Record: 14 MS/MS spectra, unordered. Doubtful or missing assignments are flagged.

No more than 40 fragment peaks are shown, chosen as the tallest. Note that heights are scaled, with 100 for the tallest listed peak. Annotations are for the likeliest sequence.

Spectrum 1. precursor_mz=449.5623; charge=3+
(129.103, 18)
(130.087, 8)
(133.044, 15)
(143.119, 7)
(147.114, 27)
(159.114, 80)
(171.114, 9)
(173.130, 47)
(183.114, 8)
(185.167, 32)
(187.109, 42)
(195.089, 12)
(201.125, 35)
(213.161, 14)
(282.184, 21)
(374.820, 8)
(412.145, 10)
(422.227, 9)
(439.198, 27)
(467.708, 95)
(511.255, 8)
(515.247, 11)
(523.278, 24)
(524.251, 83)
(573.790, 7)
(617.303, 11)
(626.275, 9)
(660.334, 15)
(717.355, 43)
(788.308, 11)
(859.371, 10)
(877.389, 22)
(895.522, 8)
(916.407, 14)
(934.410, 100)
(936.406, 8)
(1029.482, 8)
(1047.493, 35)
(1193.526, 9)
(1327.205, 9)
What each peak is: 147.114 [y1], 422.227 [y4], 523.278 [y5], 660.334 [y6], 717.355 [y7], 877.389 [y8], 439.198 [y8^2], 934.410 [y9], 467.708 [y9^2], 1047.493 [y10], 524.251 [y10^2], 573.790 [y11^2], 617.303 [y12^2], 201.125 [b2], 129.103 [y1-18], 130.087 [y1-17], 859.371 [y8-18], 916.407 [y9-18], 1029.482 [y10-18], 515.247 [y10-18^2], 183.114 [b2-18], 282.184 [b3-18], 173.130 [a2], 143.119 [int(LG-28)], 159.114 [int(SV-28)], 171.114 [int(LG)], 185.167 [int(VL-28)], 187.109 [int(SV)], 195.089 [int(GH)], 213.161 [int(VL)], 412.145 [int(GC(cam)GH)], 133.044 [imm C(cam)]
Peptide matches:
- LSVLGC(cam)GHTSSTK [0.99]
Modifications: carbamidomethylation on C6
Specificity: one end was not made by the enzyme
Residues the ladder does not order: S10-T12

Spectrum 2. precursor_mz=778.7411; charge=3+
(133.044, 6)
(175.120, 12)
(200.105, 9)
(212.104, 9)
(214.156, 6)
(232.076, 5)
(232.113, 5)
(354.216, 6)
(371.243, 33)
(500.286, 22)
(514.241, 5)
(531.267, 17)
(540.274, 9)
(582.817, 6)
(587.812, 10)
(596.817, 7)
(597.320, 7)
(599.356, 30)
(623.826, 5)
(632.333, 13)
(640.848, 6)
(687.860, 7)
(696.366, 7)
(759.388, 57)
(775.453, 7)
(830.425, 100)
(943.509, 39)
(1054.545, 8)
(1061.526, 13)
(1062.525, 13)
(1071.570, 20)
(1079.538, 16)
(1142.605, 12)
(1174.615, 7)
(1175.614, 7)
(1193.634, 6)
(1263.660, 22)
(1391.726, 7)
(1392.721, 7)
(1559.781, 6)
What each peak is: 175.120 [y1], 371.243 [y3], 500.286 [y4], 599.356 [y5], 759.388 [y6], 830.425 [y7], 943.509 [y8], 1071.570 [y9], 1142.605 [y10], 1559.781 [y14], 212.104 [b2], 775.453 [b7], 1079.538 [b10], 540.274 [b10^2], 596.817 [b11^2], 1263.660 [b12], 632.333 [b12^2], 1391.726 [b13], 696.366 [b13^2], 354.216 [y3-17], 1054.545 [y9-17], 1061.526 [b10-18], 531.267 [b10-18^2], 1174.615 [b11-18], 587.812 [b11-18^2], 623.826 [b12-17^2], 200.105 [int(AQ)], 232.076 [int(AC(cam))], 133.044 [imm C(cam)], 597.320 [b11^2 iso1], 1062.525 [b10-18 iso1], 1175.614 [b11-18 iso1], 1392.721 [b13 iso1]
Peptide matches:
- NPSLLHLC(cam)GSLAQLAC(cam)VEPVR [0.99]
Modifications: carbamidomethylation on C8 and carbamidomethylation on C16
Specificity: one end was not made by the enzyme
Residues the ladder does not order: N1-P2, S3-L7, C8-S10, P19-V20

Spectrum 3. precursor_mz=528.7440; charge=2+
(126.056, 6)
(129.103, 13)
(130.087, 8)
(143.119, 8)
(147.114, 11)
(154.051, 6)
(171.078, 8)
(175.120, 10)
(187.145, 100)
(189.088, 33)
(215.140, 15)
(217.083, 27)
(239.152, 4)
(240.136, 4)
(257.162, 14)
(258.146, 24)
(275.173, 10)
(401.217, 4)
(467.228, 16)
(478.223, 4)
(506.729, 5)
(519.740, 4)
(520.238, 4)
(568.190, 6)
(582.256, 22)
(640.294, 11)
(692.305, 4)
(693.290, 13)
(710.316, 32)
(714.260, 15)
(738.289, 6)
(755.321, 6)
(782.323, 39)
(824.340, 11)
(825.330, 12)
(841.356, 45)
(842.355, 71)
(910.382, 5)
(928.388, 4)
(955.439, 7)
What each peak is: 147.114 [y1], 275.173 [y2], 640.294 [y5], 755.321 [y6], 842.355 [y7], 955.439 [y8], 478.223 [y8^2], 215.140 [b2], 782.323 [b7], 910.382 [b8], 129.103 [y1-18], 130.087 [y1-17], 257.162 [y2-18], 258.146 [y2-17], 738.289 [y6-17], 824.340 [y7-18], 825.330 [y7-17], 187.145 [a2], 519.740 [p-18^2], 520.238 [p-17^2]
Peptide matches:
- TLSDVEDQK with a sodium ion in place of a proton (+21.982 Da); the site is not settled [0.90]

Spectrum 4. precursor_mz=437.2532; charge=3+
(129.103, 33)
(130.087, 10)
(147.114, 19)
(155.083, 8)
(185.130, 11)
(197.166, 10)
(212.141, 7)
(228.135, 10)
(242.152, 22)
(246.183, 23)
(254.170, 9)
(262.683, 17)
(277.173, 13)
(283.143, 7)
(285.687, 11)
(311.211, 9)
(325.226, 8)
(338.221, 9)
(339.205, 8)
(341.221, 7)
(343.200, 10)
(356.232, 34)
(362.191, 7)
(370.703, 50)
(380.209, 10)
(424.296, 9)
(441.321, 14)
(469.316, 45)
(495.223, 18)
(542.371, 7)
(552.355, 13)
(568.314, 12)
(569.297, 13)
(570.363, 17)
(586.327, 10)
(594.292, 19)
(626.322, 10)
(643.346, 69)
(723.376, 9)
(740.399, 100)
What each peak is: 147.114 [y1], 246.183 [y2], 586.327 [y5], 643.346 [y6], 740.399 [y7], 370.703 [y7^2], 356.232 [b3], 469.316 [b4], 570.363 [b5], 285.687 [b5^2], 129.103 [y1-18], 130.087 [y1-17], 568.314 [y5-18], 569.297 [y5-17], 626.322 [y6-17], 723.376 [y7-17], 362.191 [y7-17^2], 338.221 [b3-18], 339.205 [b3-17], 552.355 [b5-18], 277.173 [b5-17^2], 441.321 [a4], 542.371 [a5], 155.083 [int(PG)], 228.135 [int(VQ)], 242.152 [int(QL)], 283.143 [int(PGQ)], 341.221 [int(VQL)], 343.200 [int(QLT)], 495.223 [int(PGQT(-h2o)E)], 594.292 [int(PGQT(-h2o)EV)]
Peptide matches:
- KVQLTPGQT(-h2o)EVK [0.60]
- KVQLTPGQTE(-h2o)VK [0.30]
The doubt is over which residue is modified.

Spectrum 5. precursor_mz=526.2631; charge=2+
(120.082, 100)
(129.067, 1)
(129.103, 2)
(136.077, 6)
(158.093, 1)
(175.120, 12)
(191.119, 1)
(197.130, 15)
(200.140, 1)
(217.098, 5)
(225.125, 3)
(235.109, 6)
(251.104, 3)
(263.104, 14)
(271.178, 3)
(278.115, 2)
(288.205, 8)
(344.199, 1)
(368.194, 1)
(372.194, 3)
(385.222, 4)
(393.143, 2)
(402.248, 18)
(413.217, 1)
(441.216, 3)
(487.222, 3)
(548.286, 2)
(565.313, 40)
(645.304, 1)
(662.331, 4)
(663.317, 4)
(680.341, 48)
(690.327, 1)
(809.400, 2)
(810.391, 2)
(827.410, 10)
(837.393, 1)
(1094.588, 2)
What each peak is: 175.120 [y1], 288.205 [y2], 402.248 [y3], 565.313 [y4], 680.341 [y5], 827.410 [y6], 225.125 [b2], 372.194 [b3], 487.222 [b4], 158.093 [y1-17], 271.178 [y2-17], 385.222 [y3-17], 548.286 [y4-17], 662.331 [y5-18], 663.317 [y5-17], 809.400 [y6-18], 810.391 [y6-17], 197.130 [a2], 344.199 [a3], 235.109 [int(FD-28)], 263.104 [int(FD)], 278.115 [int(YN)], 393.143 [int(DYN)], 120.082 [imm F], 136.077 [imm Y]
Peptide matches:
- (pyro)-ELFDYNLR [0.75]
- anything else [0.25]

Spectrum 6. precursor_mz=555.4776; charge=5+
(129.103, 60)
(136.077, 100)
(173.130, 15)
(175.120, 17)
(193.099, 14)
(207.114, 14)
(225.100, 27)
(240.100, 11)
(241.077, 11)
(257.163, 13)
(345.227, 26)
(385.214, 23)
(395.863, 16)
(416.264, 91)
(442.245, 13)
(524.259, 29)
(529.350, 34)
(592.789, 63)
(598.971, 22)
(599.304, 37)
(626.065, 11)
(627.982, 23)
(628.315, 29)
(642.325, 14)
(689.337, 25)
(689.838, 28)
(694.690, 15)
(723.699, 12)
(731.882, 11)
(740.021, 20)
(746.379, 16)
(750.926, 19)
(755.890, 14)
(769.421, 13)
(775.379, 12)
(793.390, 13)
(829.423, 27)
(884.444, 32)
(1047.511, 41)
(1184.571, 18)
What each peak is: 175.120 [y1], 345.227 [y3], 416.264 [y4], 529.350 [y5], 769.421 [y7], 385.214 [y7^2], 884.444 [y8], 1047.511 [y9], 524.259 [y9^2], 1184.571 [y10], 592.789 [y10^2], 642.325 [y11^2], 755.890 [y13^2], 829.423 [y14^2], 598.971 [y15^3], 627.982 [y16^3], 694.690 [y18^3], 723.699 [y19^3], 257.163 [b2], 442.245 [b4], 793.390 [b7], 689.337 [b12^2], 775.379 [b7-18], 225.100 [int(SH)], 241.077 [int(CH)], 136.077 [imm Y], 599.304 [y15^3 iso1], 628.315 [y16^3 iso1], 689.838 [b12^2 iso1]
Peptide matches:
- KQQGYSTVSHFNIVHYDCHLAAVR [0.99]
Modifications: none
Residues the ladder does not order: K1-Q2, Q3-G4, C18-H19, A22-V23

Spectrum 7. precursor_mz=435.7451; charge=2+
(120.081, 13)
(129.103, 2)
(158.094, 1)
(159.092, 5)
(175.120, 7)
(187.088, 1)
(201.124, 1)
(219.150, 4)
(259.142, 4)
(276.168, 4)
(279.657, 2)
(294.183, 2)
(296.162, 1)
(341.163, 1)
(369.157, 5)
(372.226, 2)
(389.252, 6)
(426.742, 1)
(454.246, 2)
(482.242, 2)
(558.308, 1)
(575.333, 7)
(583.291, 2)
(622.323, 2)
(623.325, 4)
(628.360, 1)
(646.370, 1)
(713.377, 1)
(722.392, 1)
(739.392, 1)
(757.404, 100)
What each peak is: 175.120 [y1], 276.168 [y2], 389.252 [y3], 575.333 [y4], 646.370 [y5], 757.404 [y6], 296.162 [b3], 482.242 [b4], 158.094 [y1-17], 259.142 [y2-17], 372.226 [y3-17], 558.308 [y4-17], 279.657 [y4-17^2], 628.360 [y5-18], 739.392 [y6-18], 454.246 [a4], 426.742 [p-18^2], 369.157 [int(Q(-nh3)AW)], 159.092 [imm W]
Peptide matches:
- LQ(-nh3)AWLTR [0.75]
- anything else [0.25]

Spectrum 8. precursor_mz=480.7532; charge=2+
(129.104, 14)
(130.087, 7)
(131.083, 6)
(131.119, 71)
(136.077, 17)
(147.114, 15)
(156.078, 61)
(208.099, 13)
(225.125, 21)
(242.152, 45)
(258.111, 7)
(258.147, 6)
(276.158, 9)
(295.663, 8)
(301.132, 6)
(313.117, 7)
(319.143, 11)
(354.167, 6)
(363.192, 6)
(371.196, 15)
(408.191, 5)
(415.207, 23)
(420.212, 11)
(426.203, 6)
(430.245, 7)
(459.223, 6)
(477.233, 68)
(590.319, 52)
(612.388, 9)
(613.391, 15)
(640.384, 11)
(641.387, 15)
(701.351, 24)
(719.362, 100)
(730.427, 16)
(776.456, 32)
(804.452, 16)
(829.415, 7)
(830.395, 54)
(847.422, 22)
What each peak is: 147.114 [y1], 276.158 [y2], 363.192 [y3], 420.212 [y4], 477.233 [y5], 590.319 [y6], 295.663 [y6^2], 719.362 [y7], 847.422 [y8], 242.152 [b2], 371.196 [b3], 129.104 [y1-18], 130.087 [y1-17], 258.147 [y2-18], 459.223 [y5-18], 701.351 [y7-18], 829.415 [y8-18], 830.395 [y8-17], 415.207 [y8-18^2], 225.125 [b2-17], 354.167 [b3-17], 258.111 [int(QE)]
Peptide matches:
- LQELGGSEK [0.99]
Modifications: none
Specificity: one end was not made by the enzyme
Residues the ladder does not order: none

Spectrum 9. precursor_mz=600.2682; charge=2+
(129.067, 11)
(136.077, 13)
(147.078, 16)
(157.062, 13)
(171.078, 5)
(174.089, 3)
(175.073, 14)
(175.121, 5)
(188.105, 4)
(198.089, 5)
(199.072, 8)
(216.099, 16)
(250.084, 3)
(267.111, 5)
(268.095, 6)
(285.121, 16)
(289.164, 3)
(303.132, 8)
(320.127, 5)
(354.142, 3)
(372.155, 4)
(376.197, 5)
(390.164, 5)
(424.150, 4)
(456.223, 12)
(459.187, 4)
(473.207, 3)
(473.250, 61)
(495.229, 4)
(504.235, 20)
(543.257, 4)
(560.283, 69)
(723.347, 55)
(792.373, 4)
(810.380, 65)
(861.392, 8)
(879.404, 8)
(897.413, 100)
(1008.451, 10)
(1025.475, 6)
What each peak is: 175.121 [y1], 289.164 [y2], 376.197 [y3], 473.250 [y4], 560.283 [y5], 723.347 [y6], 810.380 [y7], 897.413 [y8], 1025.475 [y9], 175.073 [b2], 303.132 [b3], 390.164 [b4], 456.223 [y4-17], 543.257 [y5-17], 792.373 [y7-18], 879.404 [y8-18], 1008.451 [y9-17], 504.235 [y9-18^2], 157.062 [b2-18], 285.121 [b3-18], 372.155 [b4-18], 459.187 [b5-18], 147.078 [a2], 188.105 [int(SQ-28)], 198.089 [int(SQ-18)], 216.099 [int(SQ)], 136.077 [imm Y]
Peptide matches:
- SSQSSYSPSNR [0.99]
Modifications: none
Specificity: one end was not made by the enzyme
Residues the ladder does not order: none

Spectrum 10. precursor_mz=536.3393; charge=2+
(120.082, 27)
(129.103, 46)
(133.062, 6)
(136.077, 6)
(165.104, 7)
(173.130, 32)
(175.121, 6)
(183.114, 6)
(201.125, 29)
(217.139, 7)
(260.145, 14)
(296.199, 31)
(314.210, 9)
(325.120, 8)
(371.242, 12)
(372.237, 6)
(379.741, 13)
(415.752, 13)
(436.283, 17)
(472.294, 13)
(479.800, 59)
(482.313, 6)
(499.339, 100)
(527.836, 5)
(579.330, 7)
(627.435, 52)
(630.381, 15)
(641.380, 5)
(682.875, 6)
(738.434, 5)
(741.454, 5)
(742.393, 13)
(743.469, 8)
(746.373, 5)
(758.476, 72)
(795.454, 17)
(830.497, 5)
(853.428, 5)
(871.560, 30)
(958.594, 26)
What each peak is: 499.339 [y4], 627.435 [y5], 758.476 [y6], 379.741 [y6^2], 871.560 [y7], 436.283 [y7^2], 958.594 [y8], 479.800 [y8^2], 201.125 [b2], 314.210 [b3], 129.103 [y1-18], 482.313 [y4-17], 741.454 [y6-17], 183.114 [b2-18], 296.199 [b3-18], 173.130 [a2], 260.145 [int(MK)]
Peptide matches:
- ISIMKPVRK [0.99]
Modifications: none
Specificity: one end was not made by the enzyme
Residues the ladder does not order: P6-K9

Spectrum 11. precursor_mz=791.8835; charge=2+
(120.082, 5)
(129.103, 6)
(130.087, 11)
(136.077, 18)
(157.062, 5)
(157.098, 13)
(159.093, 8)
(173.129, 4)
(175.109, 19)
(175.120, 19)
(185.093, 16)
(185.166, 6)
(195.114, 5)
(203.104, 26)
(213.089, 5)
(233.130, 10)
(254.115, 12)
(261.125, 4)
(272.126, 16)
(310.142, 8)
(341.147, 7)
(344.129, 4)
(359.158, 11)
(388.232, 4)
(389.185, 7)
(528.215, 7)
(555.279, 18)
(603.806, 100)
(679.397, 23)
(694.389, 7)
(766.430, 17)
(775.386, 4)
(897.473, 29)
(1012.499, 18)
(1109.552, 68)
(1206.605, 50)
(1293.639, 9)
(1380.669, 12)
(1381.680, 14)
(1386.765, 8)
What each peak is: 175.120 [y1], 679.397 [y5], 766.430 [y6], 897.473 [y7], 1012.499 [y8], 1109.552 [y9], 555.279 [y9^2], 1206.605 [y10], 603.806 [y10^2], 1293.639 [y11], 1380.669 [y12], 203.104 [b2], 185.093 [b2-18], 272.126 [b3-18], 359.158 [b4-18], 175.109 [a2], 195.114 [int(PP)], 213.089 [int(PD)], 310.142 [int(PPD)], 344.129 [int(PDM)], 528.215 [int(PPDMS)], 120.082 [imm F], 1381.680 [y12 iso1]
Peptide matches:
- TTSSPPDMSPFFLR [0.99]
Modifications: none
Specificity: one end was not made by the enzyme
Residues the ladder does not order: P10-L13

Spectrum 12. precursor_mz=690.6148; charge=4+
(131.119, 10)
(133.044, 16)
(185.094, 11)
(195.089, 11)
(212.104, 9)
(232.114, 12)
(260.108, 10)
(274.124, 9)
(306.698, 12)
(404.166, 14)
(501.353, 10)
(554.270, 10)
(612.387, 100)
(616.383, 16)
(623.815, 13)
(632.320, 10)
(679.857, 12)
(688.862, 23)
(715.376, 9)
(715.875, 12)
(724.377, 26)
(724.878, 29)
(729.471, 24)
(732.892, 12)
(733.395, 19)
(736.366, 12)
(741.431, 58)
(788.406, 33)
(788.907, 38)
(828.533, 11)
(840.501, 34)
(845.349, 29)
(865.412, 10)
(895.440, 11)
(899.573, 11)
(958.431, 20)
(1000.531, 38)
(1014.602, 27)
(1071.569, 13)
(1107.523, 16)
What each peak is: 612.387 [y5], 306.698 [y5^2], 741.431 [y6], 840.501 [y7], 1000.531 [y8], 1071.569 [y9], 185.094 [b2], 632.320 [b12^2], 688.862 [b13^2], 724.377 [b14^2], 788.406 [b15^2], 679.857 [b13-18^2], 715.376 [b14-18^2], 212.104 [int(PN)], 232.114 [int(C(cam)V-28)], 260.108 [int(C(cam)V)], 274.124 [int(LC(cam))], 133.044 [imm C(cam)], 715.875 [b14-18^2 iso1], 724.878 [b14^2 iso1], 788.907 [b15^2 iso1]
Peptide matches:
- SPNPSLLHLC(cam)GSLAQLAC(cam)VEPVRLQ [0.90]
Modifications: carbamidomethylation on C10 and carbamidomethylation on C18
Specificity: one end was not made by the enzyme
Residues the ladder does not order: S1-P2, N3-S12, P21-Q25

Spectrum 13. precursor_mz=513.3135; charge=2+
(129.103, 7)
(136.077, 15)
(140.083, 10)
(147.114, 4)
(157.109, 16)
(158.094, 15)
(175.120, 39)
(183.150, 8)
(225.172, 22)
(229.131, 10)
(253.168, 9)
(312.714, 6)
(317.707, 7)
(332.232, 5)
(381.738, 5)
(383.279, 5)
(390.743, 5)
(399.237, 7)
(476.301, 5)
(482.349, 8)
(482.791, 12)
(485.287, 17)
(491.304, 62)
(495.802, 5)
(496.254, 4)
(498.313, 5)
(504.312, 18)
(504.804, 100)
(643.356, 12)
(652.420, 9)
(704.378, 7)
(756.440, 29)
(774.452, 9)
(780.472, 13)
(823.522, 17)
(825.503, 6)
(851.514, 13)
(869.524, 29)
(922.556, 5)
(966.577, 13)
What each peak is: 175.120 [y1], 643.356 [y6], 756.440 [y7], 869.524 [y8], 383.279 [b3], 482.349 [b4], 652.420 [b6], 780.472 [b7], 390.743 [b7^2], 851.514 [b8], 157.109 [y1-18], 158.094 [y1-17], 229.131 [y2-17], 253.168 [b2-17], 317.707 [b6-18^2], 381.738 [b7-18^2], 823.522 [a8], 504.312 [p-18^2], 504.804 [p-17^2]
Peptide matches:
- RLLVT(-h2o)SQAR [0.60]
- RLLVTS(-h2o)QAR [0.30]
The doubt is over which residue is modified.

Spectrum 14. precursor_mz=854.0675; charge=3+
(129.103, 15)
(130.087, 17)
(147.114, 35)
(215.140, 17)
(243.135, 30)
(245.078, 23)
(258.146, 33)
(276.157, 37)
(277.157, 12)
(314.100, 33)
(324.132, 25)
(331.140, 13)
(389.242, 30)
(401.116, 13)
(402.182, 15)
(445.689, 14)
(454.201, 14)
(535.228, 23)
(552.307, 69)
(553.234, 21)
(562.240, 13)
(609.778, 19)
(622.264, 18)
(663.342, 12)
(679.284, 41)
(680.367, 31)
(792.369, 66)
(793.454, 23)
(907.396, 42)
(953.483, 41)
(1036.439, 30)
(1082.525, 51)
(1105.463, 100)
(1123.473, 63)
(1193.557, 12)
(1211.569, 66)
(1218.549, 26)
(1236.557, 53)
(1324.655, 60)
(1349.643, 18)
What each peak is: 147.114 [y1], 276.157 [y2], 389.242 [y3], 552.307 [y4], 680.367 [y5], 793.454 [y6], 953.483 [y7], 1082.525 [y8], 1211.569 [y9], 1324.655 [y10], 324.132 [b3], 535.228 [b5], 622.264 [b6], 679.284 [b7], 792.369 [b8], 907.396 [b9], 454.201 [b9^2], 1036.439 [b10], 1123.473 [b11], 562.240 [b11^2], 1236.557 [b12], 1349.643 [b13], 129.103 [y1-18], 130.087 [y1-17], 258.146 [y2-18], 663.342 [y5-17], 1193.557 [y9-18], 331.140 [b7-18^2], 445.689 [b9-17^2], 1105.463 [b11-18], 553.234 [b11-18^2], 1218.549 [b12-18], 609.778 [b12-18^2], 215.140 [int(LE-28)], 243.135 [int(LE)], 245.078 [int(DE)], 277.157 [int(YL)], 402.182 [int(C(cam)LQ)]
Peptide matches:
- HADPNSGLDESILEEC(cam)LQYLEK [0.99]
Modifications: carbamidomethylation on C16
Specificity: one end was not made by the enzyme
Residues the ladder does not order: H1-D3, P4-N5

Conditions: Digestion enzyme: trypsin. Fragmentation was carried out by HCD, with Orbitrap Exploris 480 as the instrument.